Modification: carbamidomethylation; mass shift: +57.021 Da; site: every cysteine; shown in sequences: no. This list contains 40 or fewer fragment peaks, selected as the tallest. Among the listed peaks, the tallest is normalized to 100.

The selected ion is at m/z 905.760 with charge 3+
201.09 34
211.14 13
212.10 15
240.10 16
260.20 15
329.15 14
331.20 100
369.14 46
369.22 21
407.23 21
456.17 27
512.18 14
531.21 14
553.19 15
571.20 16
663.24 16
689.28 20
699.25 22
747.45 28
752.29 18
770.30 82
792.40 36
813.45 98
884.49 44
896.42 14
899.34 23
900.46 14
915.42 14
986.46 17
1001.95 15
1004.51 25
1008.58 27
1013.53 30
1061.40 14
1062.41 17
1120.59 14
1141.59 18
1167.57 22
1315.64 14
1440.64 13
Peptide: QGAESDQAEPIICSSGAEAPANSLPSK picked at isotope +1
Assignment confidence: 0.55
Could also be: none
Neutral mass: 2714.258 Da (M+1 peak)
Peak annotations: {"AE internal": 201.09, "PI internal": 211.14, "b3-NH3+": 240.10, "QAE internal": 329.15, "y3+": 331.20, "b4-NH3+": 369.14, "y8++": 407.23, "b5-NH3+": 456.17, "b6-NH3+": 571.20, "b7-NH3+": 699.25, "b8-NH3+": 770.30, "y8+": 813.45, "y9+": 884.49, "b9-NH3+": 899.34, "y10+": 1013.53, "y12+": 1141.59, "y14+": 1315.64}

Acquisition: Source organism: Homo sapiens. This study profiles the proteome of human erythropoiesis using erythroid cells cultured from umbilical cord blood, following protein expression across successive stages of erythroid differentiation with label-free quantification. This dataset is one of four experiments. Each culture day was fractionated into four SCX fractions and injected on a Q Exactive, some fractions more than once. Experimental condition: material: erythroid cells differentiated from umbilical cord blood; fraction: SCX fraction 1; method: label-free, Q Exactive. The digestion used trypsin. Fragmentation | HCD.